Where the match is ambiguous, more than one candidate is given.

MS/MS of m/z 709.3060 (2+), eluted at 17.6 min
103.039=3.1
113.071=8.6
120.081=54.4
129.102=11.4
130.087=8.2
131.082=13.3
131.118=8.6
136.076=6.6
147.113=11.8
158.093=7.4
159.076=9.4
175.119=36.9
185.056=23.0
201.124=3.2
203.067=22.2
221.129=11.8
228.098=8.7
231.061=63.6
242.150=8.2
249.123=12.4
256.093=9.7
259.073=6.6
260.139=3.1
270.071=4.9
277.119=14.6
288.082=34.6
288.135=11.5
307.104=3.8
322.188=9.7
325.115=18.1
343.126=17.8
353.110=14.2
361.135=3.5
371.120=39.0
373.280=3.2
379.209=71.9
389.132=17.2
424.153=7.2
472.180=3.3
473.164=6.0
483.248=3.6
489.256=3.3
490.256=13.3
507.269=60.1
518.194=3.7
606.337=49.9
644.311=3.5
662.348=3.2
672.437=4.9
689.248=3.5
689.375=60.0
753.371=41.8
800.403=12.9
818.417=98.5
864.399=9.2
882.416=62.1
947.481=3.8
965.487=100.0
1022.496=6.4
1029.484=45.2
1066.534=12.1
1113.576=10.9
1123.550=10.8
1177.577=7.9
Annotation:
- y_1+ +R, 175.119
- y_2+ +F, 322.188
- y_3+ +G, 379.209
- y_4+ +Q, 507.269
- y_5+ +V, 606.337
- y_6+ +M[+15.9949], 753.371
- y_7+ +E, 882.416
- y_8+ +F, 1029.484
- b_2+ +DD, 231.061
- b_3+ +G, 288.082
- b_4+ +T, 389.132
- y_1-NH3+, 158.093
- y_4-H2O+, 489.256
- y_6-CH4SO+, 689.375
- y_7-CH4SO+, 818.417
- y_7-H2O+, 864.399
- y_8-CH4SO+, 965.487
- y_9-CH4SO+, 1066.534
- y_10-CH4SO+, 1123.550
- b_3-H2O+, 270.071
- b_4-H2O+, 371.120
- b_5-H2O+, 518.194
- a_2+, 203.067
- a_4+, 361.135
- int GT-CO, 131.082
- int GT, 159.076
- int TF-CO, 221.129
- int TF, 249.123
- int FE, 277.119
- int FEM[+15.9949], 424.153
- immonium F, 120.081
Ranked matches:
1. DDGTFEM[+15.9949]VQGFR (prob. 0.99)
Modifications: oxidation on M7
Formula: C60H88N16O22S
Calculated monoisotopic mass: 1416.5980 Da
Error: -0.4 ppm
Explained intensity: 78%
Cleavages seen: 10 of 11
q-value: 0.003
Neutral mass: 1416.597 Da
Order not shown by the fragments: none

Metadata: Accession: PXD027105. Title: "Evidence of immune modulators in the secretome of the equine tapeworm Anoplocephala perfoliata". Sample conditions: organism: Anoplocephala perfoliata; material: excretory-secretory products (culture supernatant of adult worms); medium: supplemented DMEM; time: 5 h in vitro maintenance. Proteins were proteolysed with trypsin. Spectra were acquired on Q Exactive HF.